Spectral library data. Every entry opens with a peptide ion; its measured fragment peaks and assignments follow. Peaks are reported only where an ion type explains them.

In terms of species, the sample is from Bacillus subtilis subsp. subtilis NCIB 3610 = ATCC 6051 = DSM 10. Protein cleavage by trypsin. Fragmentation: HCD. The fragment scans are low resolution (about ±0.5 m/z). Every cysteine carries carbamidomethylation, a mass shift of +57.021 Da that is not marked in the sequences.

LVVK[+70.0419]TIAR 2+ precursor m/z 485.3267
213.2 469 b2
246.1 80 y2
312.1 45 b3
329.8 271 y5²⁺
359.2 132 y3
379.4 970 y6²⁺
428.9 476 y7²⁺
460.2 493 y4
461.3 91 y4 isotope
476.5 504 precursor-H2O²⁺
593.3 38 b5-H2O
611.2 159 b5
612.3 45 b5 isotope
658.3 560 y5
659.3 131 y5 isotope
757.4 999 y6
758.5 221 y6 isotope
795.4 47 b7
856.4 100 y7
Probability: 90%

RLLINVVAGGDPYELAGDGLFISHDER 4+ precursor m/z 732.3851
304.1 269 y2
322.2 294 y5²⁺
355.2 201 a3 or b6²⁺
383.3 194 b3
607.2 289 y16³⁺
610.3 701 b5
611.4 349 b5 isotope
643.2 295 y5
709.4 999 b6
710.4 370 b6 isotope
808.4 313 b7
809.4 179 b7 isotope
910.3 575 y16²⁺
1024.8 325 y19²⁺
1060.1 309 y20²⁺
1073.5 175 y9
1108.7 171 b11
1109.8 218 y21²⁺
Probability: 98%